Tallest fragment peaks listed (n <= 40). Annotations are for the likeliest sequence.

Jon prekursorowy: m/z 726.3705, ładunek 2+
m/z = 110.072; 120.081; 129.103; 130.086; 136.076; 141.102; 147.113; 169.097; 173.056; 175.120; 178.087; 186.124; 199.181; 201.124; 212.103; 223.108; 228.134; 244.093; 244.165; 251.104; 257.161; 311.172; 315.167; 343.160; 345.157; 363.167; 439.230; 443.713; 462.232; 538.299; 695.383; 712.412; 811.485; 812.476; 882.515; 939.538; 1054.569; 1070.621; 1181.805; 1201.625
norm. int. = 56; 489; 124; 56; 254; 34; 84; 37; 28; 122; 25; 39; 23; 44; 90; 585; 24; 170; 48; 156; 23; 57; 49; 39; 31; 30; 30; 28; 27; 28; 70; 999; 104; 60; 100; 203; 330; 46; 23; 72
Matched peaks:
imm F	120.081
imm Y	136.076
internal DG	173.056
y1+	175.120
internal PN	212.103
a2+	223.108
internal VQ	228.134
internal DGA	244.093
b2+	251.104
y2-NH3+	257.161
internal VPN	311.172
internal DGAV	343.160
internal PNVQ	439.230
internal PNVQV	538.299
y6-NH3+	695.383
y6+	712.412
y7+	811.485
y8+	882.515
y9+	939.538
y10+	1054.569
y11+	1201.625
Proposed sequence: SYFDGAVPNVQVR [99%]
Mods: none
Molecular formula: C65H98N18O20
Calculated monoisotopic mass: 1450.7205 Da
Precursor error: +4.1 ppm
Intensity explained: 82%
Backbone bonds with an ion: 7 of 12
From protein: Probable tRNA sulfurtransferase (thiI, A0AA87TEW9)
Position in protein: 33-45
Order taken from the database: S1-Y2, P8-V12

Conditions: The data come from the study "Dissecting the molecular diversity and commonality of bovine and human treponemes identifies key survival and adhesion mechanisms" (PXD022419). Sample details: material: cell pellet. Proteins were cut into peptides with trypsin. Spectra from Q Exactive.